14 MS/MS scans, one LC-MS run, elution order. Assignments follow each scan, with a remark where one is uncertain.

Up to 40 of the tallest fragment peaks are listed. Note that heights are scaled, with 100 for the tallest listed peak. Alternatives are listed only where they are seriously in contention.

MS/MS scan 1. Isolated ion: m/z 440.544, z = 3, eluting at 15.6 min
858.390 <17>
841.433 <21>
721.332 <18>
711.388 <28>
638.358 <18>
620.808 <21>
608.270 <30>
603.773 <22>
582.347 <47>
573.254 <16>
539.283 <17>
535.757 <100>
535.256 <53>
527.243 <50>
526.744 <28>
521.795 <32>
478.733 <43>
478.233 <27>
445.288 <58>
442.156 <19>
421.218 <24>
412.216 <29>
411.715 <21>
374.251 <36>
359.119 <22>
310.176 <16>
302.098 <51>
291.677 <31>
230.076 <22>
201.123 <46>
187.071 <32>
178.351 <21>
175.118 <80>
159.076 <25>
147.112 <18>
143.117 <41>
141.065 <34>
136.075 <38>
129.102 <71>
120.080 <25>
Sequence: IGYQHIDC[Carbamidomethyl]ASR, 0.55
Measured neutral mass: 1318.610 Da
Peak identities: 136.075 Y immonium, 143.117 a2, 175.118 y1, 573.254 b10²⁺, 603.773 y10²⁺, 721.332 y6, 858.390 y7

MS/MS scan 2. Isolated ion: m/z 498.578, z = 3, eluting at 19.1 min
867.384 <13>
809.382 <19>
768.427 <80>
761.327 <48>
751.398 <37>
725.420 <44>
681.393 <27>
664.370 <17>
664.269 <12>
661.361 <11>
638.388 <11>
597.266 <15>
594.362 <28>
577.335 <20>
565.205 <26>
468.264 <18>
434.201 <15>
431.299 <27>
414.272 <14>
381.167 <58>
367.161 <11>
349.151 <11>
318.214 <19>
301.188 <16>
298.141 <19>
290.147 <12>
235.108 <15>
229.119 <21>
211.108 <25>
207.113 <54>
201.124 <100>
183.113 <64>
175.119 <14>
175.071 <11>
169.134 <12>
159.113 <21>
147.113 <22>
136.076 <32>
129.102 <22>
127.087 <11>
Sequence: unassigned
Measured neutral mass: 1492.712 Da

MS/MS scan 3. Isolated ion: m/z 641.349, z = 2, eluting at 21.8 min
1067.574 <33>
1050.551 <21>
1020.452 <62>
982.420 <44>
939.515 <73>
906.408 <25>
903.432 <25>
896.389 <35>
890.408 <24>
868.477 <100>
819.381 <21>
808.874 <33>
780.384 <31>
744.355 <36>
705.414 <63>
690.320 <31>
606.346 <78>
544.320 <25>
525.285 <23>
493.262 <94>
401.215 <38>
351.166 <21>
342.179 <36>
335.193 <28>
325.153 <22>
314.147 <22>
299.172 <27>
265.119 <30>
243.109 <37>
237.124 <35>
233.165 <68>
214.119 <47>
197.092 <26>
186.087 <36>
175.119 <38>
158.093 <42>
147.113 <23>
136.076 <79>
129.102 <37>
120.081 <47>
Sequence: unidentified
Measured neutral mass: 1280.683 Da
Seems to contain ions of: VNQAYVIGTSTK [z=2] - 147.113 y1, 214.119 b2, 335.193 y3, 342.179 b3, 493.262 y5, 606.346 y6, 705.414 y7, 868.477 y8, 939.515 y9, 1067.574 y10

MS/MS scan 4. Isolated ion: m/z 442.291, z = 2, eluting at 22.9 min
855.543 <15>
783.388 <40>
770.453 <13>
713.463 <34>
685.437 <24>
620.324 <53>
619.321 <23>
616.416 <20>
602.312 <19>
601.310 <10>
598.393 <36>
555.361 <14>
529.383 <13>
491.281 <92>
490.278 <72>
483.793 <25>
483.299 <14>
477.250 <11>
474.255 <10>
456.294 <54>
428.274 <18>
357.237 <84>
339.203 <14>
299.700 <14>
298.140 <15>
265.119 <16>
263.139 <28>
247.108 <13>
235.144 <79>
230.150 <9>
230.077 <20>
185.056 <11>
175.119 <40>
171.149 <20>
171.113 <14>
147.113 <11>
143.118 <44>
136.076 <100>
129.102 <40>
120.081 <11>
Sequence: GIPSILKR, 0.70
Measured neutral mass: 882.567 Da
Peak identities: 143.118 a2, 171.113 b2, 175.119 y1, 357.237 y6²⁺, 529.383 y4, 616.416 y5, 713.463 y6

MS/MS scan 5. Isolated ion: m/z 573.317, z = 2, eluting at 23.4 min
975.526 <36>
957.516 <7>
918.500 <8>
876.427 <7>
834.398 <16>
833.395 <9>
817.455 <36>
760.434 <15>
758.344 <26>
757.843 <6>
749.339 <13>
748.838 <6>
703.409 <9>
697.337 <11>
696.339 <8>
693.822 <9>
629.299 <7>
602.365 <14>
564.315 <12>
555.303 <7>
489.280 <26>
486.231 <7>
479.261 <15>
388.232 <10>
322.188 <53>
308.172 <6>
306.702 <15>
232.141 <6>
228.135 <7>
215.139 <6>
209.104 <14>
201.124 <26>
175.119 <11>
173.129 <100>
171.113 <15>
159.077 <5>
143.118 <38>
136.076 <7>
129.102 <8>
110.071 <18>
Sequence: VAGTSAKASTPR, 0.85
Mods: none
Formula: C47H84N16O17
Calculated monoisotopic mass: 1144.6200 Da
Measured neutral mass: 1144.619 Da
Peak identities: 143.118 a2, 171.113 b2, 175.119 y1, 228.135 b3, 479.261 y10-H2O²⁺, 564.315 precursor-H2O²⁺, 817.455 y8, 918.500 y9, 957.516 y10-H2O, 975.526 y10

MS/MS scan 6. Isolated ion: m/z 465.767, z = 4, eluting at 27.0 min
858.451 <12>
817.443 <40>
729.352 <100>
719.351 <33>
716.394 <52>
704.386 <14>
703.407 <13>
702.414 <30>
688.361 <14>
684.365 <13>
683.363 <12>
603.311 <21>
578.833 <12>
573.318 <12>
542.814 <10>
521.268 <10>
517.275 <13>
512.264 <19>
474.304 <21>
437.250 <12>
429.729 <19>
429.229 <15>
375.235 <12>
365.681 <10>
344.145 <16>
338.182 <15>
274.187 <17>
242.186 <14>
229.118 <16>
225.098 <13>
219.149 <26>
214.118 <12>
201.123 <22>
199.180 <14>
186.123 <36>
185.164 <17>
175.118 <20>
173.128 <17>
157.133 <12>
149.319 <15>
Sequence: no confident match
Measured neutral mass: 1859.039 Da

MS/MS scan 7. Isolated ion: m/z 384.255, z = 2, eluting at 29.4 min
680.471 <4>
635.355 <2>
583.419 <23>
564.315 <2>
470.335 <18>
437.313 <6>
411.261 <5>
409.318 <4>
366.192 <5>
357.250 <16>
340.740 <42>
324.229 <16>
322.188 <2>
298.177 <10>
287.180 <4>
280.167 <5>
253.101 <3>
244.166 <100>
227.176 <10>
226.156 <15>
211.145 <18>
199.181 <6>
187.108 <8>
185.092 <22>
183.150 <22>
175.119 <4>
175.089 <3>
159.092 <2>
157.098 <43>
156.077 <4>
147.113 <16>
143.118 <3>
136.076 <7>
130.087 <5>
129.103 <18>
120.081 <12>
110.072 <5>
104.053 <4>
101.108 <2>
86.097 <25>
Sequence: LSPIIPK, 0.30; alternatively ISPLLPK, 0.30
The I/L forms fit the peaks equally well.
Measured neutral mass: 766.495 Da
Peak identities, assuming the first: 86.097 L/I immonium, 101.108 K immonium, 129.103 y1-H2O, 130.087 y1-NH3, 147.113 y1, 226.156 y2-H2O, 244.166 y2, 280.167 b3-H2O, 298.177 b3, 324.229 internal PII, 357.250 y3, 411.261 b4, 470.335 y4

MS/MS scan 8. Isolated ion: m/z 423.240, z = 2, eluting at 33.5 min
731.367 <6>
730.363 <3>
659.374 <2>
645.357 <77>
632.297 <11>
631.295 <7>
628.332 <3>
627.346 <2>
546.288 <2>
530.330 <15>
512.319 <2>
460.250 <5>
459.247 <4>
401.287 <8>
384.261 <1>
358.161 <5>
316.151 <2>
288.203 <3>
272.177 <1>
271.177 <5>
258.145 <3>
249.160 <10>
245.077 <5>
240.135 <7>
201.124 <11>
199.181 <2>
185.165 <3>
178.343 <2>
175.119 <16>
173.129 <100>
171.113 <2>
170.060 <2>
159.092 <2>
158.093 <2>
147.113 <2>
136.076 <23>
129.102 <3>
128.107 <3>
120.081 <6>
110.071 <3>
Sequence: SIDELLR, 0.80
Measured neutral mass: 844.465 Da
Peak identities: 158.093 y1-NH3, 173.129 a2, 175.119 y1, 201.124 b2, 245.077 internal DE, 271.177 y2-NH3, 288.203 y2, 316.151 b3, 358.161 internal IDE, 384.261 y3-NH3, 401.287 y3, 512.319 y4-H2O, 530.330 y4, 627.346 y5-H2O, 628.332 y5-NH3, 645.357 y5

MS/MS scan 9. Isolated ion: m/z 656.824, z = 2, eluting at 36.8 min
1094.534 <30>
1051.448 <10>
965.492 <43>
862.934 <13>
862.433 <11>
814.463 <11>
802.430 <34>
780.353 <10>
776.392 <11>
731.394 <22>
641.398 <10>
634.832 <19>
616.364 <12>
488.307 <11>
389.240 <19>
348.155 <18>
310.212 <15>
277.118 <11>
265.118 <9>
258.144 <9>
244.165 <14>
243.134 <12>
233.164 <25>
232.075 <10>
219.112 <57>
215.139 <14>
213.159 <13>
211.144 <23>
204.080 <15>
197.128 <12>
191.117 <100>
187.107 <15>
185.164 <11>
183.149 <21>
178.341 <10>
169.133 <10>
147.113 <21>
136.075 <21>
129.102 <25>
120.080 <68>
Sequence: none found
Measured neutral mass: 1311.633 Da

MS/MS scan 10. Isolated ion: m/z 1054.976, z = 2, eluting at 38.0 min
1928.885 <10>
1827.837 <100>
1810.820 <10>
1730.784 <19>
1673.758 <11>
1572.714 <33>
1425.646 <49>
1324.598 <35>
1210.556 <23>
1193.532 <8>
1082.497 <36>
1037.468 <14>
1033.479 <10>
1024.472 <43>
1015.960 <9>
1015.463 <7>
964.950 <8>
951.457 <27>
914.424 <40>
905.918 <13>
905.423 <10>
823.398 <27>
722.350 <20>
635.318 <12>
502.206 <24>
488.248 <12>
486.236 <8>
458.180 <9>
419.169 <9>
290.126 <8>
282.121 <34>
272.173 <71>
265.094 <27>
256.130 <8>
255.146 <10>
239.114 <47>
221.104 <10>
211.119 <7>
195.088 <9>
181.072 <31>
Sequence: unknown
Measured neutral mass: 2107.937 Da

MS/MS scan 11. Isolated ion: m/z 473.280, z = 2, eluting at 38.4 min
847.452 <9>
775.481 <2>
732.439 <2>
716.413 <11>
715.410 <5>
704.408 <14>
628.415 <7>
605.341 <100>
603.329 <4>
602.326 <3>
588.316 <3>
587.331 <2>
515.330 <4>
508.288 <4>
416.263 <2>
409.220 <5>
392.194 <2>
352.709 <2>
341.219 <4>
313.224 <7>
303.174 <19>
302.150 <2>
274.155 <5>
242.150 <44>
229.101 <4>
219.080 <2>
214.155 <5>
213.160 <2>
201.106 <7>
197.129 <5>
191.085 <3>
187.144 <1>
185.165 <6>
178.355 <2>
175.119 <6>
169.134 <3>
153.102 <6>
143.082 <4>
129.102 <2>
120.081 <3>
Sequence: AGIVPVSFR, 0.85
Mods: none
Formula: C44H72N12O11
Calculated monoisotopic mass: 944.5444 Da
Measured neutral mass: 944.545 Da
Peak identities: 120.081 F immonium, 169.134 internal VP-CO, 175.119 y1, 185.165 internal IV-CO, 197.129 internal VP, 213.160 internal IV, 214.155 a3, 242.150 b3, 303.174 y5²⁺, 313.224 a4, 341.219 b4, 352.709 y6²⁺, 392.194 y3-NH3, 409.220 y3, 508.288 y4, 587.331 y5-H2O, 588.316 y5-NH3, 605.341 y5, 704.408 y6

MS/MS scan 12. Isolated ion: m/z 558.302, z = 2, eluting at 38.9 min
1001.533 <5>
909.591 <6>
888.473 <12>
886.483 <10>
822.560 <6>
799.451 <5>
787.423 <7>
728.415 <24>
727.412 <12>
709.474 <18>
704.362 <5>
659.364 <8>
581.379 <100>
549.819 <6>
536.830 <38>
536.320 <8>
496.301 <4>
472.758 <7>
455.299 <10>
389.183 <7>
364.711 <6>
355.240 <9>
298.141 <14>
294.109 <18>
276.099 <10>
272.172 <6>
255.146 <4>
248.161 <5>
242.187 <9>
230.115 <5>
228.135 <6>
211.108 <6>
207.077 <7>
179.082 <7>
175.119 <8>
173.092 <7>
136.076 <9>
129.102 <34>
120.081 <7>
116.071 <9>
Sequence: KVDNFSHLR, 0.55
Measured neutral mass: 1114.589 Da
Peak identities: 120.081 F immonium, 175.119 y1, 659.364 y5

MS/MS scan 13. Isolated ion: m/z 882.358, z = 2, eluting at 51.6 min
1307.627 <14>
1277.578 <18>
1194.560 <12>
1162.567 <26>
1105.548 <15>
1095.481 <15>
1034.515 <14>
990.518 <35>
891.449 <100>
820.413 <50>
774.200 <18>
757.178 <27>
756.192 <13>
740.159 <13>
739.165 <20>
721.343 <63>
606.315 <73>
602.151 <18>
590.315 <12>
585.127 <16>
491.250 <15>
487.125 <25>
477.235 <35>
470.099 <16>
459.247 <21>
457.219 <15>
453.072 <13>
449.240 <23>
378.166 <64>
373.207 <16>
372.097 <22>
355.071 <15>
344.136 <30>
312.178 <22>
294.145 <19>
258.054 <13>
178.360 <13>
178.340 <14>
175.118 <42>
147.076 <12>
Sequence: unidentified
Measured neutral mass: 1762.701 Da

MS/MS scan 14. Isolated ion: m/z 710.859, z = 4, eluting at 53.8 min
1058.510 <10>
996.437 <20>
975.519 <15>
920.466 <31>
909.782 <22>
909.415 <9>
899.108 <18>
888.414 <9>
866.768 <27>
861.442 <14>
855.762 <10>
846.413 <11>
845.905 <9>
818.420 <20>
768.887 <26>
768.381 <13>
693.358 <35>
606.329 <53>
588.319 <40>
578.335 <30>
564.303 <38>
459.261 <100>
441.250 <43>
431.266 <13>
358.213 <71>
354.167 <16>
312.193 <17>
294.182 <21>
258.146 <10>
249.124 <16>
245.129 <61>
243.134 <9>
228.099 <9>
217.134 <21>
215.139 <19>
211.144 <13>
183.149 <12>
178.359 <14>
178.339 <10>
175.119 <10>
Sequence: unknown
Measured neutral mass: 2839.407 Da

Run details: The sample analysed here came from Arabidopsis thaliana. Experimental condition: material: whole seedlings; time: 11 days old. Digestion enzyme: trypsin. Fragmentation was carried out by HCD, with Orbitrap Fusion Lumos as the instrument.